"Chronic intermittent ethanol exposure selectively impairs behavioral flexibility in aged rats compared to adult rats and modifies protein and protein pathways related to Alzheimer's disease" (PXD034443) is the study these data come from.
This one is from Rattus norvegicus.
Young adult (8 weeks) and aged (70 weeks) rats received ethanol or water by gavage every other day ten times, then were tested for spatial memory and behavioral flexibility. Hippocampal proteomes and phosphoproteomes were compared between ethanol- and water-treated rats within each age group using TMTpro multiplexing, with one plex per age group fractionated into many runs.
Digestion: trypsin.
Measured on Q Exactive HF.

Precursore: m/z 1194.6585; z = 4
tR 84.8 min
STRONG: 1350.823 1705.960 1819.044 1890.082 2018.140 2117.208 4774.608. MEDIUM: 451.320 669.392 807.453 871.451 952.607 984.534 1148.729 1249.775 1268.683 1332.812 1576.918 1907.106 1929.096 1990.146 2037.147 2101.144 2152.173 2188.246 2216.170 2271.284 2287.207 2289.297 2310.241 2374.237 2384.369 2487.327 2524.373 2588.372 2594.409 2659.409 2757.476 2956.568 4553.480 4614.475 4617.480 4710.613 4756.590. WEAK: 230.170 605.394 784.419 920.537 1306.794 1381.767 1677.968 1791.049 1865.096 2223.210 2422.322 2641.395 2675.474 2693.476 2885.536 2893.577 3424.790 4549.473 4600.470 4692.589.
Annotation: 451.320 y1 +K[TMTpro] | 669.392 y3 +AM[Oxidation] | 784.419 y4 +D | 871.451 y5 +S | 984.534 y6 +I | 1268.683 y9 +GNI | 1381.767 y10 +I | 1929.096 y12 +K[TMTpro]D | 2101.144 y14 +GD | 2216.170 y15 +N[Deamidated] | 2287.207 y16 +A | 2374.237 y17 +S | 2487.327 y18 +I | 2588.372 y19 +T | 2659.409 y20 +A | 952.607 b3 +[TMTpro]-QSK[TMTpro] | 1148.729 b5 +PV | 1249.775 b6 +T | 1350.823 b7 +T | 1576.918 b9 +PE | 1705.960 b10 +E | 1819.044 b11 +I | 1890.082 b12 +A | 2018.140 b13 +Q | 2117.208 b14 +V | 2188.246 b15 +A | 2289.297 b16 +T | 2675.474 b20 | 605.394 y3-64 | 807.453 y5-64 | 920.537 y6-64 | 1865.096 y12-64 | 2037.147 y14-64 | 2152.173 y15-64 | 2223.210 y16-64 | 2310.241 y17-64 | 2524.373 y19-64 | 2641.395 y20-18 | 2893.577 y23-64 | 1332.812 b7-18 | 2271.284 b16-18 | 2384.369 b17-18 | 1677.968 a10 | 1791.049 a11 | 1990.146 a13
Shortlist:
#1 [TMTpro]-QSK[TMTpro]PVTTPEEIAQVATISAN[Deamidated]GDK[TMTpro]DIGNIISDAM[Oxidation]K[TMTpro] 98%
Elemental formula: C182[13C]28H352N44[15N]8O69S
Theoretical neutral mass: 4774.6057 Da
Share of listed intensity explained: 79%
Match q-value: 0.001
Stretches of unproven order: Q1-K3, P4-V5, P8-E9, G21-D22, K23-D24, G26-I28, A32-M33